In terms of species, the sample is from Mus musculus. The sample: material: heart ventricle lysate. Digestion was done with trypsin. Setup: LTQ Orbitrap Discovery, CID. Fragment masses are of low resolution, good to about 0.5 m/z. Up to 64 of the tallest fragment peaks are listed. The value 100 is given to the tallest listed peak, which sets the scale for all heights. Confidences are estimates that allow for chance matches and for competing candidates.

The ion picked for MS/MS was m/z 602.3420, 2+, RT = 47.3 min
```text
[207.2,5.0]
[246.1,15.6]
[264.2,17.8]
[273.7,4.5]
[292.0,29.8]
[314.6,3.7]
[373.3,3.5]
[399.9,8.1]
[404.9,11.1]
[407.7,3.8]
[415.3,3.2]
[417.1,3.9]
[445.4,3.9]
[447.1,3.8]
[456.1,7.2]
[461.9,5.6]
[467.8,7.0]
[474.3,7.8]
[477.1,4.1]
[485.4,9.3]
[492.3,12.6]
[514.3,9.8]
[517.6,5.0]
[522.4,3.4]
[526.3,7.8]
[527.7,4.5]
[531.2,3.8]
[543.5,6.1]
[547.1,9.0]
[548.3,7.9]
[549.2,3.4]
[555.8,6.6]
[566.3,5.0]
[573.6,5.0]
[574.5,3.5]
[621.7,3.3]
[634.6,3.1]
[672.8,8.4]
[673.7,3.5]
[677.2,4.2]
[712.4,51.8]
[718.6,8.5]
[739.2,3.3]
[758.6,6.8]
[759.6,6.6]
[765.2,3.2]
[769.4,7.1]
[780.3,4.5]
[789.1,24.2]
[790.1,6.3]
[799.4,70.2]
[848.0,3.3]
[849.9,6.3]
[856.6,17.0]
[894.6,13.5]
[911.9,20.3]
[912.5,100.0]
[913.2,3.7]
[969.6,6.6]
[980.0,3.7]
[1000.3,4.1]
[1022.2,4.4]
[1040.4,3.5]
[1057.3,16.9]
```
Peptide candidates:
#1 (cam)-SFLSPNQILK	55%
Measured neutral mass: 1202.669 Da
Fragment ions: 912.5 is y8; 799.4 is y7; 712.4 is y6; 292.0 is b2; 264.2 is a2; 492.3 is b4; 474.3 is b4-H2O; 373.3 is y3; 1040.4 is b9-NH3